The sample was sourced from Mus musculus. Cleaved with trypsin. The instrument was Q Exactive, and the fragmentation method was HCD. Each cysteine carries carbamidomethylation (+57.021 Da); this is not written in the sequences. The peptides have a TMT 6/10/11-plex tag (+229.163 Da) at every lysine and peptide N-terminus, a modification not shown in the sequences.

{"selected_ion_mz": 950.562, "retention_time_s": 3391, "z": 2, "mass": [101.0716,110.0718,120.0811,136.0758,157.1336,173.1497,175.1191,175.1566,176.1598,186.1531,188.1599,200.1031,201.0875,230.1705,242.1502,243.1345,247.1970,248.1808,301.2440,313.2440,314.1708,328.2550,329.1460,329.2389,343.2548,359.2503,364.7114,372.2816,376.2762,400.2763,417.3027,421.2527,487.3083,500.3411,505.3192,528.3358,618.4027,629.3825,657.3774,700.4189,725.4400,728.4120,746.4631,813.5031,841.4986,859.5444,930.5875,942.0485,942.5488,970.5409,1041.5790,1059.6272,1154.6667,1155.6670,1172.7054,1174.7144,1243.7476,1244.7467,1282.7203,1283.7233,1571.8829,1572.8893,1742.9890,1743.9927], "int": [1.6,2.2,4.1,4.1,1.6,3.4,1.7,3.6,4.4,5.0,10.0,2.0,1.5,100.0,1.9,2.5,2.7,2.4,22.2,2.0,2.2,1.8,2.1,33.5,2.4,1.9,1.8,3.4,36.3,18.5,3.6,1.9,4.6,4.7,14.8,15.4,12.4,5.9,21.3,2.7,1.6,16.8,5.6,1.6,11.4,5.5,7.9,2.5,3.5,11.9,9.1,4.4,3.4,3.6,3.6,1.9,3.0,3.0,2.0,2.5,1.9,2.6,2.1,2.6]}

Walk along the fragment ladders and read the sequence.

Since the precursor at m/z 950.562 has charge 2+, its neutral mass is 1899.109 Da.

The y ladder begins at 19.018 (water plus a proton) and is read from the C-terminus:
y1 376.2762: +357.2584 = K(+229.16)
y2 505.3192: +129.0430 = E
y3 618.4027: +113.0835 = L/I
y4 746.4631: +128.0604 = Q
y5 859.5444: +113.0813 = L/I
y6 930.5875: +71.0431 = A
y7 1059.6272: +129.0397 = E
y8 1172.7054: +113.0782 = L/I
y9 1243.7476: +71.0422 = A
y(n) 1571.8829: +328.1353 = unidentified residues
Spacing between the final y ion and MH+: 328.23 = V with the terminal +229.16

Reading from the N-terminal end, the b series starts at a proton (1.007):
b1 329.2389: +328.2316 = V with the terminal +229.16
b2 400.2763: +71.0374 = A
b3 528.3358: +128.0595 = Q
b4 657.3774: +129.0416 = E
b5 728.4120: +71.0346 = A
b6 841.4986: +113.0866 = L/I
b7 970.5409: +129.0423 = E
b8 1041.5790: +71.0381 = A
b9 1154.6667: +113.0877 = L/I
b10 1282.7203: +128.0536 = Q
Last b -> MH+ - H2O (whole peptide): 599.39 = unidentified residues

Peptide matched to the spectrum: VAQEALEALQLEK, computed mass 1899.108 Da. The mass differences alone cannot distinguish L from I.

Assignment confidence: confident
Fragment assignments: 101.0716 is imm. Q; 200.1031 is internal AQ; 201.0875 is internal EA; 230.1705 is whole tag; 242.1502 is internal LQ; 243.1345 is internal LE; 301.2440 is a1; 314.1708 is internal EAL; 329.1460 is internal AQE; 329.2389 is b1; 359.2503 is y1-NH3; 372.2816 is a2; 376.2762 is y1; 400.2763 is b2; 487.3083 is y2-H2O; 500.3411 is a3; 505.3192 is y2; 528.3358 is b3; 618.4027 is y3; 629.3825 is a4; 657.3774 is b4; 700.4189 is a5; 728.4120 is b5; 746.4631 is y4; 813.5031 is a6; 841.4986 is b6; 859.5444 is y5; 930.5875 is y6; 942.0485 is parent-NH3++; 942.5488 is a7; 970.5409 is b7; 1041.5790 is b8; 1059.6272 is y7; 1154.6667 is b9; 1155.6670 is b9 13C; 1172.7054 is y8; 1243.7476 is y9; 1244.7467 is y9 13C; 1282.7203 is b10; 1283.7233 is b10 13C; 1571.8829 is y12; 1572.8893 is y12 13C